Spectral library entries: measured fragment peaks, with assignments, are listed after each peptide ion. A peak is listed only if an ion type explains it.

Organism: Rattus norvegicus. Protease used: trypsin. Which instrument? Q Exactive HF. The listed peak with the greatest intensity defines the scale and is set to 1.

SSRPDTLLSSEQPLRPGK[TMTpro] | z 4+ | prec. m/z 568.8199
305.214: 0.08 <intact tag>
331.173: 0.07 <b3>
451.320: 0.20 <y1>
541.836: 0.11 <y7-NH3++>
543.252: 0.25 <b5>
605.394: 0.19 <y3>
626.289: 0.16 <b6-H2O>
644.299: 0.56 <b6>
729.389: 0.41 <a7>
739.372: 0.09 <b7-H2O>
757.383: 0.95 <b7>
842.472: 0.14 <a8>
870.467: 0.26 <b8>
939.487: 0.07 <b9-H2O>
957.499: 0.09 <b9>
971.632: 0.91 <y6>
1099.690: 0.33 <y7>
1228.733: 0.26 <y8>
1315.765: 0.42 <y9>
1384.783: 0.10 <y10-H2O>
1402.797: 1.00 <y10>
1497.866: 0.07 <y11-H2O>
1515.882: 0.23 <y11>
2080.164: 0.11 <y16-H2O>
Confidence in the match: almost certain, 99%

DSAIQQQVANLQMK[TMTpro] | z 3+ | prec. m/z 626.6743
175.071: 0.07 <a2>
185.056: 0.24 <b2-H2O>
186.087: 0.12 <int(AN)>
200.139: 0.12 <int(QV-CO)>
203.066: 0.08 <b2>
228.134: 0.06 <int(QV)>
242.150: 0.12 <int(IQ)>
256.093: 0.52 <b3-H2O>
257.124: 0.16 <int(QQ)>
274.103: 0.28 <b3>
299.171: 0.08 <int(QVA)>
305.214: 0.07 <intact tag>
356.193: 0.06 <int(QQV)>
359.193: 0.06 <a4>
385.183: 0.10 <int(QQQ)>
387.187: 0.14 <b4>
451.320: 0.82 <y1>
515.246: 0.05 <b5>
582.360: 1.00 <y2>
643.304: 0.08 <b6>
692.409: 0.19 <y3-H2O>
693.392: 0.27 <y3-NH3>
710.419: 0.34 <y3>
771.363: 0.14 <b7>
823.502: 0.09 <y4>
870.431: 0.11 <b8>
937.546: 0.07 <y5>
941.469: 0.05 <b9>
1008.582: 0.09 <y6>
Confidence in the match: almost certain, 99%

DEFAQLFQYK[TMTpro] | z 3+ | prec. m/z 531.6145
120.081: 1.00 <immonium F>
136.076: 0.30 <immonium Y>
200.103: 0.08 <int(AQ)>
217.082: 0.21 <a2>
219.113: 0.05 <int(FA)>
245.077: 0.26 <b2>
276.135: 0.06 <int(FQ)>
305.214: 0.12 <intact tag>
313.187: 0.04 <int(AQL)>
347.171: 0.14 <int(FAQ)>
392.145: 0.18 <b3>
451.320: 0.61 <y1>
463.182: 0.11 <b4>
614.383: 0.50 <y2>
724.431: 0.09 <y3-H2O>
725.415: 0.20 <y3-NH3>
742.442: 0.13 <y3>
Confidence in the match: almost certain, 99%

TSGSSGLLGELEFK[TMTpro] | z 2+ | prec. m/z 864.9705
120.081: 0.06 <immonium F>
189.087: 0.05 <b2>
228.098: 0.06 <b3-H2O>
258.145: 0.07 <int(SGL)>
300.156: 0.08 <int(LGE)>
305.214: 0.08 <intact tag>
315.130: 0.04 <b4-H2O>
451.320: 0.50 <y1>
459.183: 0.13 <b6-H2O>
562.283: 0.12 <a7>
572.268: 0.17 <b7-H2O>
590.278: 0.10 <b7>
598.388: 0.58 <y2>
685.352: 0.06 <b8-H2O>
703.363: 0.04 <b8>
709.420: 0.09 <y3-H2O>
727.431: 0.51 <y3>
840.515: 0.50 <y4>
951.547: 0.05 <y5-H2O>
969.558: 0.17 <y5>
1008.569: 0.07 <y6-H2O>
1026.579: 1.00 <y6>
1139.663: 0.43 <y7>
1252.748: 0.05 <y8>
1309.770: 0.07 <y9>
Confidence in the match: almost certain, 99%

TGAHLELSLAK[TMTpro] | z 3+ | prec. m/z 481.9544
110.071: 0.28 <immonium H>
173.128: 0.10 <int(LS-CO)>
201.123: 0.03 <int(LS)>
251.150: 0.07 <int(HL)>
266.125: 0.03 <int(GAH)>
305.214: 0.08 <intact tag>
339.177: 0.11 <a4>
367.172: 0.22 <b4>
380.194: 0.04 <int(HLE)>
451.320: 1.00 <y1>
452.262: 0.13 <a5>
480.256: 0.27 <b5>
522.357: 0.99 <y2>
581.304: 0.09 <a6>
591.288: 0.06 <b6-H2O>
609.299: 0.47 <b6>
635.441: 0.09 <y3>
694.387: 0.09 <a7>
704.373: 0.05 <b7-H2O>
722.383: 0.22 <b7>
781.420: 0.06 <a8>
791.404: 0.55 <b8-H2O>
809.415: 0.34 <b8>
904.488: 0.05 <b9-H2O>
Confidence in the match: almost certain, 99%